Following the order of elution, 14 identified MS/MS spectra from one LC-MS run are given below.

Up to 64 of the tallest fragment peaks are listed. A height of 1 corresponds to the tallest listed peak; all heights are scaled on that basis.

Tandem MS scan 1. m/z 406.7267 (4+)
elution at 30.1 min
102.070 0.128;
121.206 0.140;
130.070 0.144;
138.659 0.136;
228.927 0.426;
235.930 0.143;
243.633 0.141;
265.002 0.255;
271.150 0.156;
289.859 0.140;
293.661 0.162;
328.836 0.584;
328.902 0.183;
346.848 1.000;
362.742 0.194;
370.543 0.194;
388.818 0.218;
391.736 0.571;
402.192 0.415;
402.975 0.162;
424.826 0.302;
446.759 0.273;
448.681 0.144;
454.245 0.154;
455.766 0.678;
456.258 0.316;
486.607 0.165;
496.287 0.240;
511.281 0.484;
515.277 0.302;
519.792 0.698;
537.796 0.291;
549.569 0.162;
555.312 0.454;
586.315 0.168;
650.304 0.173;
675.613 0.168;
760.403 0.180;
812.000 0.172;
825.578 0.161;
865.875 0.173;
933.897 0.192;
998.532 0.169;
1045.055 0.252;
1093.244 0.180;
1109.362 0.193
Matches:
* NRMLAQQAVKRTAH (confidence 0.90)
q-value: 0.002
Identified fragments: b2 = 271.150, b5^2+ = 293.661, y10^3+ = 370.543, y7^2+ = 391.736, b3 = 402.192, y8-18^2+ = 446.759, y8^2+ = 455.766, y9-17^2+ = 511.281, b4 = 515.277, y9^2+ = 519.792, y10^2+ = 555.312, b5 = 586.315

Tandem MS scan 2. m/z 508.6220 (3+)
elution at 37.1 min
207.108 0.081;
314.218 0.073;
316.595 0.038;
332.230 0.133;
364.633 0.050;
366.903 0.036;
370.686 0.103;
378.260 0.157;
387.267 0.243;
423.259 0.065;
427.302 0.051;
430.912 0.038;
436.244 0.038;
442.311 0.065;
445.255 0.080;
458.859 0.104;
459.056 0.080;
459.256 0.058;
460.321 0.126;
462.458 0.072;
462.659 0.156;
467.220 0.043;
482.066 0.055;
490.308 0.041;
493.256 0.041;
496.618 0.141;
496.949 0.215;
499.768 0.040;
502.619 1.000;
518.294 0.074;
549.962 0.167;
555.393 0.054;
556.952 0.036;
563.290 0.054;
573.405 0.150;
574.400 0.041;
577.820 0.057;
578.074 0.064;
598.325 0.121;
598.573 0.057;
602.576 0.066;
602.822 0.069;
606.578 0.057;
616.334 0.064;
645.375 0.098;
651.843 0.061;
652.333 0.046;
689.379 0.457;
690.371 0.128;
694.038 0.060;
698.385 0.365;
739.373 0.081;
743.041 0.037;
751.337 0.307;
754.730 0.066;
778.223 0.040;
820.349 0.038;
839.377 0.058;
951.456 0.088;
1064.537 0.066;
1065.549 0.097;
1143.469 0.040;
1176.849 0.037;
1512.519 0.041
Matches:
* SFTRGSDSLIKGKK (confidence 0.90)
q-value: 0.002
Identified fragments: y3-18 = 314.218, y3 = 332.230, y7-18^2+ = 378.260, y7^2+ = 387.267, internal IKGK = 427.302, y4-18 = 442.311, y4 = 460.321, b9-18^2+ = 467.220, precursor-18^3+ = 502.619, y5 = 573.405, b12-18^2+ = 616.334, y12^2+ = 645.375, b13^2+ = 689.379, b7 = 751.337, b8-18 = 820.349, b9 = 951.456, b10 = 1064.537

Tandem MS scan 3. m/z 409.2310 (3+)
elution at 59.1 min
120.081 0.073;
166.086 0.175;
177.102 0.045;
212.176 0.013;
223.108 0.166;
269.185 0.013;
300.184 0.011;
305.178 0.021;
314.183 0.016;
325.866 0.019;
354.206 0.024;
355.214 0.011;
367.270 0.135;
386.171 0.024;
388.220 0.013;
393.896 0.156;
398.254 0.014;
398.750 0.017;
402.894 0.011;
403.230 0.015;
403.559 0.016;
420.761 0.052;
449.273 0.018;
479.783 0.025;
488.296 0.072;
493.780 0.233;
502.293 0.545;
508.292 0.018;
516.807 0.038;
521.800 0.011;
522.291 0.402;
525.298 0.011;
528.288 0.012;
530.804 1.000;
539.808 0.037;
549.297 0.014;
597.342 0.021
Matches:
* KRQGRTLYGF (confidence 0.90)
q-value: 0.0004
Identified fragments: imm F = 120.081, y1 = 166.086, y2 = 223.108, b6-18^2+ = 355.214, y3 = 386.171, precursor-18^3+ = 403.230, precursor-17^3+ = 403.559, b7^2+ = 420.761, b8-17^2+ = 493.780, b8^2+ = 502.293, b9-18^2+ = 521.800, b9-17^2+ = 522.291, b9^2+ = 530.804, y9^2+ = 549.297

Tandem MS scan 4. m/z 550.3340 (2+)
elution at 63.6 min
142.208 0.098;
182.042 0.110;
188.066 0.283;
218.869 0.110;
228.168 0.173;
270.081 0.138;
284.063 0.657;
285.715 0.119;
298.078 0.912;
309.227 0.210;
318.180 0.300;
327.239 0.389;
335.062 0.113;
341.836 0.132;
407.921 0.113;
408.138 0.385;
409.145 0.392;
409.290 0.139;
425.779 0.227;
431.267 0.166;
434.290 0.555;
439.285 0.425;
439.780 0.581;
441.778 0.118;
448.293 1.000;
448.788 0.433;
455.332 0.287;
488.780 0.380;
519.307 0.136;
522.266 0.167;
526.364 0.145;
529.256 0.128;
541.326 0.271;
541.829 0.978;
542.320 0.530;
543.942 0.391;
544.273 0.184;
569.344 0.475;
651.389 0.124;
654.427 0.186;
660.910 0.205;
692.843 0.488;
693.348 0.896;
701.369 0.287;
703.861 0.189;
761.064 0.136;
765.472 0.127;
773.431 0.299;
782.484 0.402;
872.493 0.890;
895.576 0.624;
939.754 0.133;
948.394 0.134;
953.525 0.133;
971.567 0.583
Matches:
* KVVKAQQLW (confidence 0.99)
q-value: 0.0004
Identified fragments: b2 = 228.168, b3-18 = 309.227, y2 = 318.180, b3 = 327.239, b8-18^2+ = 439.285, b8-17^2+ = 439.780, b8^2+ = 448.293, b4 = 455.332, b5 = 526.364, precursor-18^2+ = 541.326, precursor-17^2+ = 541.829, b6 = 654.427, b7-17 = 765.472, y6 = 773.431, b7 = 782.484, y7 = 872.493, b8 = 895.576, y8 = 971.567

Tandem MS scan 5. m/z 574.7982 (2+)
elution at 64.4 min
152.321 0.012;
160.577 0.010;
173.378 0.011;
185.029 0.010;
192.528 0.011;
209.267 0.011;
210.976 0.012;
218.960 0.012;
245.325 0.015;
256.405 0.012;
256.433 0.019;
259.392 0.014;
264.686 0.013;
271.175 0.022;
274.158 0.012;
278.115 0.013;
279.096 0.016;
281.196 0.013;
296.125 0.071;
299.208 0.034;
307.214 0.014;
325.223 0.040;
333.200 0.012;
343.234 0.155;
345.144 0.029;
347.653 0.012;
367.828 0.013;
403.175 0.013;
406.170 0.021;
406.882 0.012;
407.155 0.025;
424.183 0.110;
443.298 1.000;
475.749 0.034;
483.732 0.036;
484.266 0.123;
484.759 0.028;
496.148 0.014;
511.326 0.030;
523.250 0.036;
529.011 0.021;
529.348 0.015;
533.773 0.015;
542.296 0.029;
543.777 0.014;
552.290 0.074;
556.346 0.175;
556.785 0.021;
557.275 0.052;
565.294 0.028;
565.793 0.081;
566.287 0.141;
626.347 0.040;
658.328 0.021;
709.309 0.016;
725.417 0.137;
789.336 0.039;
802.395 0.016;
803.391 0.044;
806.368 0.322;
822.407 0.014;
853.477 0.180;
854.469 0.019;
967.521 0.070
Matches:
* KTLPADVQNY (confidence 0.99)
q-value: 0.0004
Identified fragments: y2-18 = 278.115, y2-17 = 279.096, y2 = 296.125, b3-18 = 325.223, b3 = 343.234, y3-18 = 406.170, y3-17 = 407.155, y3 = 424.183, b9-17^2+ = 475.749, b9^2+ = 484.266, b5 = 511.326, y4 = 523.250, precursor-18^2+ = 565.793, precursor-17^2+ = 566.287, b6 = 626.347, y6 = 709.309, b7 = 725.417, y7-17 = 789.336, y7 = 806.368, b8 = 853.477, b9 = 967.521

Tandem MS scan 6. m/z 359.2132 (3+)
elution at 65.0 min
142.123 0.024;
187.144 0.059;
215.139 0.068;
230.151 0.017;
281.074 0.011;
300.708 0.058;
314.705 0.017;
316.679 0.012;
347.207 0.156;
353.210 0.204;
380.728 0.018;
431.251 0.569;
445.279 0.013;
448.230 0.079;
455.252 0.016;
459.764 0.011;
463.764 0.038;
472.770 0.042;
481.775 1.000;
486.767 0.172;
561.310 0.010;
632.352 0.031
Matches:
* ITTKAISRW (confidence 0.99)
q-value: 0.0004
Identified fragments: a2 = 187.144, b2 = 215.139, internal TK = 230.151, b6^2+ = 314.705, y5^2+ = 316.679, precursor-18^3+ = 353.210, y6^2+ = 380.728, y7^2+ = 431.251, y3 = 448.230, y8-18^2+ = 472.770, y8^2+ = 481.775, y4 = 561.310, y5 = 632.352

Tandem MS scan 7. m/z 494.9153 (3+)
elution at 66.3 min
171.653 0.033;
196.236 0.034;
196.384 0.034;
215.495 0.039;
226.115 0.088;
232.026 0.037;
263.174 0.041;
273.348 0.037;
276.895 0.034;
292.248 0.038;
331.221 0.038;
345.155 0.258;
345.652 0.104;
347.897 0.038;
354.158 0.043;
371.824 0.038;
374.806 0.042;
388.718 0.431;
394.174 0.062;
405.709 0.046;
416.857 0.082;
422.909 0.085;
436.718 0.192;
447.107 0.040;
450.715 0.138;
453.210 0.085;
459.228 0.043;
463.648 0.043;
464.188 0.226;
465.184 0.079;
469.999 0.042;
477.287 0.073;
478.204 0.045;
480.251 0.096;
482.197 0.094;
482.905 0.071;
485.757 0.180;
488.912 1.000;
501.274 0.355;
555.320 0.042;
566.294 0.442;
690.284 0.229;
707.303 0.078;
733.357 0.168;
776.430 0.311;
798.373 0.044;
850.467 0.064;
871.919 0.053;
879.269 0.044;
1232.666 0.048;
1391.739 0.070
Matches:
* QTDHPQPILDRY (confidence 0.90)
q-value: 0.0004
Identified fragments: b6-18^2+ = 345.155, b6^2+ = 354.158, y6^2+ = 388.718, b7-17^2+ = 394.174, b8-17^2+ = 450.715, y3 = 453.210, b8^2+ = 459.228, b4-18 = 464.188, internal DHPQ = 478.204, b4 = 482.197, precursor-18^3+ = 488.912, y8^2+ = 501.274, y4 = 566.294, b6-17 = 690.284, b6 = 707.303, y6 = 776.430

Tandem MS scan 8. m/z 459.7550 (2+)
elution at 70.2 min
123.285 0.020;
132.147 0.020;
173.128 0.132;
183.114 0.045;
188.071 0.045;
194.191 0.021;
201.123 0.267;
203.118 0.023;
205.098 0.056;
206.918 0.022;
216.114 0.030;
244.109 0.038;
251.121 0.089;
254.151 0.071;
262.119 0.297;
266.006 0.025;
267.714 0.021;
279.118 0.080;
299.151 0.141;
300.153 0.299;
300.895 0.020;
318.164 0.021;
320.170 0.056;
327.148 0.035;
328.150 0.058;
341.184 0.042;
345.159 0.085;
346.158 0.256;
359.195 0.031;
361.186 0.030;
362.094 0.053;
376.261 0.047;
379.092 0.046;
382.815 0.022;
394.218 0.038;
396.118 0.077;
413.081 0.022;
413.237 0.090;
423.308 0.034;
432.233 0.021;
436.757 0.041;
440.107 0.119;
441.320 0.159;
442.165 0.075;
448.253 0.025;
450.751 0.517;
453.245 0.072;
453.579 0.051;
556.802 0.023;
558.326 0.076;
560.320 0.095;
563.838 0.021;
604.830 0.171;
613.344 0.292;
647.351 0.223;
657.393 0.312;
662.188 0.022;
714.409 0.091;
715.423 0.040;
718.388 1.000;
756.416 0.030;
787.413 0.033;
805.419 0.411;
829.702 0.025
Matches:
* ISASKAVGW (confidence 0.99)
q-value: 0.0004
Identified fragments: a2 = 173.128, b2-18 = 183.114, b2 = 201.123, y1 = 205.098, y2-18 = 244.109, b3-18 = 254.151, y2 = 262.119, b4-18 = 341.184, b4 = 359.195, y3 = 361.186, precursor-18^2+ = 450.751, b6 = 558.326, y5 = 560.320, y6 = 647.351, b7 = 657.393, b8 = 714.409, y7 = 718.388, y8-18 = 787.413, y8 = 805.419

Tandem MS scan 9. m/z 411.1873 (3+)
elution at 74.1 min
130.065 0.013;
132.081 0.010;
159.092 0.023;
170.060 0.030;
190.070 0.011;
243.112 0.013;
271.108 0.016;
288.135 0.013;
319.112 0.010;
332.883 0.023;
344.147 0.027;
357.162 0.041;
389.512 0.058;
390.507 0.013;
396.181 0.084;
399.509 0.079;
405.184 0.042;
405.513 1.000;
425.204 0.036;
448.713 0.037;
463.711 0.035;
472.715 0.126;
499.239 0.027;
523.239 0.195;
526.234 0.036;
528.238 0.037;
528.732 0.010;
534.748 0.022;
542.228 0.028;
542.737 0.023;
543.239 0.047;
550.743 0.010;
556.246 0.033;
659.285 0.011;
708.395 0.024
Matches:
* WTEKMMDKY (confidence 0.99)
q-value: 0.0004
Identified fragments: imm W = 159.092, b2 = 288.135, y5^2+ = 344.147, precursor-18^3+ = 405.184, precursor-17^3+ = 405.513, y3 = 425.204, y7-18^2+ = 463.711, y7^2+ = 472.715, y8^2+ = 523.239, y4 = 556.246, b5-17 = 659.285

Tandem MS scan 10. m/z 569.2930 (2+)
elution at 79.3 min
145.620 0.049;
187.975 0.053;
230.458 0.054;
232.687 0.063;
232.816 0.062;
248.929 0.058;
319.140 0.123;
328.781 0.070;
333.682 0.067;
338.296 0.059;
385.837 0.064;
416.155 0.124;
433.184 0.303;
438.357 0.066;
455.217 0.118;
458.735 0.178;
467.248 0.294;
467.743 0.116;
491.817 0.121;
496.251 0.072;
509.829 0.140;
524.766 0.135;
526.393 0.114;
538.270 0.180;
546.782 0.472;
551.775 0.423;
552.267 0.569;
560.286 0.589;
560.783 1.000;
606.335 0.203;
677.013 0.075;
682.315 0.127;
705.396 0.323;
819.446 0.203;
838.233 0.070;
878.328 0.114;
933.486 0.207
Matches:
* QVHQIVNNW (confidence 0.99)
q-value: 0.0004
Identified fragments: y2 = 319.140, y3-17 = 416.155, y3 = 433.184, b8-17^2+ = 458.735, b8^2+ = 467.248, precursor-18^2+ = 560.286, precursor-17^2+ = 560.783, b5 = 606.335, b6 = 705.396, b7 = 819.446, b8 = 933.486

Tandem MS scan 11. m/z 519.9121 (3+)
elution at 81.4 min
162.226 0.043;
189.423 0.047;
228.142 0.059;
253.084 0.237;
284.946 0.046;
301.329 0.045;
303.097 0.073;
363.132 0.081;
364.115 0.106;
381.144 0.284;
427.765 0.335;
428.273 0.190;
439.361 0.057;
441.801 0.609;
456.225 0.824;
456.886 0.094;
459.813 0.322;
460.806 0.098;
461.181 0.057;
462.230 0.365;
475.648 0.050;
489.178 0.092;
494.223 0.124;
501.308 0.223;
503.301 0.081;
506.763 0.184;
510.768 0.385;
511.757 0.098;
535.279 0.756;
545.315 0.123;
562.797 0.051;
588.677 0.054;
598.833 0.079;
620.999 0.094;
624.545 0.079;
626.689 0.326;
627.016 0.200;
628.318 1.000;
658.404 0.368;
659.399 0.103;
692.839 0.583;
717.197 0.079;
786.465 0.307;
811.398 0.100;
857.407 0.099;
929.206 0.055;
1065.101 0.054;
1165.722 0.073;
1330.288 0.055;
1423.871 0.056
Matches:
* (ac)-MEWGSESAAVRRH (confidence 0.90)
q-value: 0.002
Identified fragments: b2 = 303.097, a3 = 461.181, y12^3+ = 462.230, b3 = 489.178, y9^2+ = 506.763, y10^2+ = 535.279, y11^2+ = 628.318, y12^2+ = 692.839
Looks chimeric with: ARFGLIQSM(ox), charge 2, m/z 519.77; its peaks: y2 = 253.084, y3 = 381.144, y4 = 494.223, b5 = 545.315, b6 = 658.404, b7 = 786.465, y7 = 811.398

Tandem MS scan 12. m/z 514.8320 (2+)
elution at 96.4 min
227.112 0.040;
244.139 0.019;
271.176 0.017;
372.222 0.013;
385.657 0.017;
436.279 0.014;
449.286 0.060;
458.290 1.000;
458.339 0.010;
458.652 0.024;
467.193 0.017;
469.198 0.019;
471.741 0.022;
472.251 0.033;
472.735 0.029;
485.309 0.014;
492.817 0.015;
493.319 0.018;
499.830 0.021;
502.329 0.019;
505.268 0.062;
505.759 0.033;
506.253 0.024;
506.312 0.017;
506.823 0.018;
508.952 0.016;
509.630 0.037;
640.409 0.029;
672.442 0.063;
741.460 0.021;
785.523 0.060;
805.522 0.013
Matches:
* SRIGLLTRI (confidence 0.99)
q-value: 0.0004
Identified fragments: b2-17 = 227.112, b2 = 244.139, y2-17 = 271.176, y3-17 = 372.222, b8^2+ = 449.286, y4-17 = 485.309, y4 = 502.329, precursor-17^2+ = 506.312, b6 = 640.409, y6 = 672.442, b7 = 741.460, y7 = 785.523

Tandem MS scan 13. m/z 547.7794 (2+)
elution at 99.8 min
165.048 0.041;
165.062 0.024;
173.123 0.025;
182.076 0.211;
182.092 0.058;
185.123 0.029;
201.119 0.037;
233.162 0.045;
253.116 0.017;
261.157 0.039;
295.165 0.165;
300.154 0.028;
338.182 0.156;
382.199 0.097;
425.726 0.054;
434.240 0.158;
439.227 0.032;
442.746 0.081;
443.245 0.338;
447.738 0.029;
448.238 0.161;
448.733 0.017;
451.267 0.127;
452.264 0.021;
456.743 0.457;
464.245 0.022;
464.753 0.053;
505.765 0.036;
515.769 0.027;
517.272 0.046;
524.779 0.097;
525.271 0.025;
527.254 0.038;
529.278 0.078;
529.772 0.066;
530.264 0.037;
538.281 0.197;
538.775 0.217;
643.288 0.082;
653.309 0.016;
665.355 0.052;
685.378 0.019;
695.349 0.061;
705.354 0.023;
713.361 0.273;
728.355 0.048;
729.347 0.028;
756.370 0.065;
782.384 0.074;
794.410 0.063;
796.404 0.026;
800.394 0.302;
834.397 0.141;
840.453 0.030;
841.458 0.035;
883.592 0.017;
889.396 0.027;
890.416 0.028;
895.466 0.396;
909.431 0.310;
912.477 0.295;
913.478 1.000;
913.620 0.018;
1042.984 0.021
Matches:
* FLEHSVSLY (confidence 0.99)
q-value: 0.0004
Identified fragments: a2 = 233.162, b2 = 261.157, y2 = 295.165, y3 = 382.199, b8-18^2+ = 448.238, b4 = 527.254, precursor-18^2+ = 538.775, b6-18 = 695.349, y6 = 705.354, b6 = 713.361, b7-18 = 782.384, b7 = 800.394, y7 = 834.397, b8-18 = 895.466, b8 = 913.478
Looks chimeric with: AIDEDVLRY, charge 2, m/z 547.28; its peaks: b3 = 300.154, y2 = 338.182, y3 = 451.267, b6 = 643.288, y7 = 909.431, b8 = 912.477

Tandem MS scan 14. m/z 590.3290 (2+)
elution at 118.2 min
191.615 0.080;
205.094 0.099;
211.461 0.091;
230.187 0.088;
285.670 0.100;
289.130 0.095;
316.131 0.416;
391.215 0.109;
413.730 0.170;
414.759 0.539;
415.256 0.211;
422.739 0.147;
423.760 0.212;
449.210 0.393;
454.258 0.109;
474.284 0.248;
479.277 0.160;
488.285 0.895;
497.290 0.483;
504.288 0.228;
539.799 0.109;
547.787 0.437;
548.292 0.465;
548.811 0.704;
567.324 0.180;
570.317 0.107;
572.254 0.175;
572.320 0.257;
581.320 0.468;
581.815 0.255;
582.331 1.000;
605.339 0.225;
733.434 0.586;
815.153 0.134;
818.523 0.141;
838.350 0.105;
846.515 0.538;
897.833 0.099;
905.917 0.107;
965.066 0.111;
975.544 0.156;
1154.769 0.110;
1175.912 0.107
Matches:
* RSFLTKLEW (confidence 0.99)
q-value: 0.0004
Identified fragments: y1 = 205.094, y2-18 = 316.131, b3 = 391.215, b7-18^2+ = 414.759, b7-17^2+ = 415.256, b7^2+ = 423.760, b8-18^2+ = 479.277, b8^2+ = 488.285, b4 = 504.288, precursor-18^2+ = 581.320, precursor-17^2+ = 581.815, b5 = 605.339, b6 = 733.434, a7 = 818.523, b7 = 846.515, b8 = 975.544

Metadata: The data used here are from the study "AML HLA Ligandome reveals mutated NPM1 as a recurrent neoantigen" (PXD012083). Sample from Homo sapiens. Sample conditions: material: peripheral blood mononuclear cells; clinical group: acute myeloid leukemia; extract: HLA-bound peptides (immunoprecipitation). Protease digestion: not performed. Fragmentation used: CID.